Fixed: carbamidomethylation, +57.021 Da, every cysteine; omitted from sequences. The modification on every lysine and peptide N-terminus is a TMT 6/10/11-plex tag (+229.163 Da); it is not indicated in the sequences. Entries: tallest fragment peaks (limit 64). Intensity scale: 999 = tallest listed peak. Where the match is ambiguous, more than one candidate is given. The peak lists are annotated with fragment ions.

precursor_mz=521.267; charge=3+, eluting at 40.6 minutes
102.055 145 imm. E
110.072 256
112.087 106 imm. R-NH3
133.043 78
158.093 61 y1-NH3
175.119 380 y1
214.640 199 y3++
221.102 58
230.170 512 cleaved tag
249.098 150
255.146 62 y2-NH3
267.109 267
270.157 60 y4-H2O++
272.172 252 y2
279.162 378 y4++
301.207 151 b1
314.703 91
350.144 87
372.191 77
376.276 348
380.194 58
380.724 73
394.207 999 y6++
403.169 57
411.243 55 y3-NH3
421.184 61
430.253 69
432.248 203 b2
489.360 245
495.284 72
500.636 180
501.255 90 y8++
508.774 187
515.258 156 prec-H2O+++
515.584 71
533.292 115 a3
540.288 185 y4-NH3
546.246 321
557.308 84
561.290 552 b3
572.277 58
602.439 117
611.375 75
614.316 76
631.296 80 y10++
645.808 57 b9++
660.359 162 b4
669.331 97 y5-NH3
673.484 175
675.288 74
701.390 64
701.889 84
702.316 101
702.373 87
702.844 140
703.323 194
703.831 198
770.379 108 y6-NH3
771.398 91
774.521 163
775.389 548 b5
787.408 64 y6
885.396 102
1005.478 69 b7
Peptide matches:
  AMEVDTEERPR (99%)
Modified residues: only the fixed ones
Share of listed intensity explained: 56%
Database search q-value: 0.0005
Species: Mus musculus
Observed mass: 1560.779 Da
Residues whose order the peaks leave open: T6-E7

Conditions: The sample originates from Mus musculus. Sample conditions: material: bone marrow myeloid progenitor cells (Lineage- Sca1- Kit+); genotypes mixed: control (Elp3 floxed) and Elp3-deficient (Elp3 floxed vav-iCre), 3 each. Peptides were generated by digestion with trypsin. Instrument = Q Exactive.